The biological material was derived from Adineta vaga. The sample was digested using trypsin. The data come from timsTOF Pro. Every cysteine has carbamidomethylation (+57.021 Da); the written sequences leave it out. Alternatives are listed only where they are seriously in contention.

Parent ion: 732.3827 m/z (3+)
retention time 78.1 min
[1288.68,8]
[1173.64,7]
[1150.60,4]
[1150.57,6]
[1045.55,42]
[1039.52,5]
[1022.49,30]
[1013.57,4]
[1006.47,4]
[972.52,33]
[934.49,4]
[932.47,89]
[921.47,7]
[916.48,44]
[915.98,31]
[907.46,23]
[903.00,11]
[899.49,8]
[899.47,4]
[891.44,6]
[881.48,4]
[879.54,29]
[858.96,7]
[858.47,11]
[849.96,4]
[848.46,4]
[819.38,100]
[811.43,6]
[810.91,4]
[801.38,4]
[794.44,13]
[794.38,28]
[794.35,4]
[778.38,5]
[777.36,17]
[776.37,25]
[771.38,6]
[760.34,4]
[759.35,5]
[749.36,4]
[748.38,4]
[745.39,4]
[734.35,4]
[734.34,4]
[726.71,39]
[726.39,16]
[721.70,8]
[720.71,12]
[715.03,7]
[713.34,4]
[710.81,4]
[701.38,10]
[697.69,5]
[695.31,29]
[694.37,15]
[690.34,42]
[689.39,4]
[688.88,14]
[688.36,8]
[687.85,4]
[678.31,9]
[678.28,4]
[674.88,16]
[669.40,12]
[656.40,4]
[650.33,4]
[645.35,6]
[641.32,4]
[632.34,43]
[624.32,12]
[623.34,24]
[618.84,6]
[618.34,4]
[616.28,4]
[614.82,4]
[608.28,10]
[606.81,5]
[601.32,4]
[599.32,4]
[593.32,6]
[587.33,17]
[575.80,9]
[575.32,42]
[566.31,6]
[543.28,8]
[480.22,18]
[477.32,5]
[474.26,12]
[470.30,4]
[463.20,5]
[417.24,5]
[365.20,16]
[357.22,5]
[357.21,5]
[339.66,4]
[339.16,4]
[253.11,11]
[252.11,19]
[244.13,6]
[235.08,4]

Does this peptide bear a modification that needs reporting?
No, nothing to report.

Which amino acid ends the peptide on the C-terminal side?
Arginine, R.

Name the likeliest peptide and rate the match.
NHIDQSVIDKLIEDTGLER
Confidence: firm, 99%

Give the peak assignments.
b2-NH3 (235.08); DK internal (244.13); b2 (252.11); IDK internal (357.21); b3 (365.20); y3 (417.24); b4-NH3 (463.20); IDKL internal (470.30); y4 (474.26); b4 (480.22); y5 (575.32); b10²⁺ (575.80); y10²⁺ (587.33); b5 (608.28); b11-H2O²⁺ (623.34); b11²⁺ (632.34); b6-NH3 (678.28); b12²⁺ (688.88); y6 (690.34); y18³⁺ (694.37); b6 (695.31); y12²⁺ (701.38); prec-H2O³⁺ (726.39); prec-NH3³⁺ (726.71); b7-H2O (776.37); b7-NH3 (777.36); b7 (794.38); y14²⁺ (794.44); y7-H2O (801.38); b14²⁺ (810.91); y7 (819.38); y15-NH3²⁺ (849.96); y15²⁺ (858.47); b8 (907.46); y16²⁺ (915.98); y16²⁺ 13C (916.48); y8 (932.47); y17²⁺ (972.52); b9 (1022.49); y9 (1045.55); b10 (1150.57); y10 (1173.64); y11 (1288.68)